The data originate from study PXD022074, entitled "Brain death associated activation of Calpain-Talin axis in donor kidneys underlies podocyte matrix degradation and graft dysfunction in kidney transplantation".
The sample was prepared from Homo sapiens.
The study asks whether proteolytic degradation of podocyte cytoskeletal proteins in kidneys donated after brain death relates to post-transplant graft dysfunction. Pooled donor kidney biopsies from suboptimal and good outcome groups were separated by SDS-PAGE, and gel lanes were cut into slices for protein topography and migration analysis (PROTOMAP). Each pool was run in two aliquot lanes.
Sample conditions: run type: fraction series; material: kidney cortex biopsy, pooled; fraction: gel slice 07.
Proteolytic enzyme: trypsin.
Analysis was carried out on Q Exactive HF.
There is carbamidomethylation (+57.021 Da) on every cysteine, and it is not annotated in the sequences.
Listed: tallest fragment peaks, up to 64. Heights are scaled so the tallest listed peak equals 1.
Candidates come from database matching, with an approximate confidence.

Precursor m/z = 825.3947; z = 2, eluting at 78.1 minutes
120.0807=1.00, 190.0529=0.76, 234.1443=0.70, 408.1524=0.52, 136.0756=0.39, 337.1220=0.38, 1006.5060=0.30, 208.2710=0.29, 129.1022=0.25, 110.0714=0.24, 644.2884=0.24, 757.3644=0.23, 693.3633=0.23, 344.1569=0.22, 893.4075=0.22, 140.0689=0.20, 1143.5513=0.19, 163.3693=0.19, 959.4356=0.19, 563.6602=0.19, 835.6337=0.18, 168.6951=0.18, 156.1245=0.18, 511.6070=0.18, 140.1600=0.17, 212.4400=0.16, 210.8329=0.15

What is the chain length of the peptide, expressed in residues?
Its length is 13 residues.

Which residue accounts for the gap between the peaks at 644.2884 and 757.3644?
Delta = 113.0760; match: leucine or isoleucine (L/I) (residue mass 113.0841).

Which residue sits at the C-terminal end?
Lysine, i.e. K.

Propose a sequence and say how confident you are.
(ac)-M(ox)FAVHLMAFYFSK
Certainty: confident

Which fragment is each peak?
110.0714 (imm(H)), 120.0807 (imm(F)), 129.1022 (y1-H2O+), 136.0756 (imm(Y)), 190.0529 (b1+), 234.1443 (y2+), 337.1220 (b2+), 344.1569 (b3-CH4SO+), 408.1524 (b3+), 644.2884 (b5+), 757.3644 (b6+), 893.4075 (y7+), 959.4356 (b8+), 1006.5060 (y8+), 1143.5513 (y9+)

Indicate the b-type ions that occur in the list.
b1, b2, b3, b5, b6 and b8.

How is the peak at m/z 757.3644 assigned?
The ion at m/z 757.3644 is b6+, corresponding to the first 6 residues (MFAVHL), charge 1+.

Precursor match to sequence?
m/z calculated: 825.3964. Resulting error: -2.0 ppm.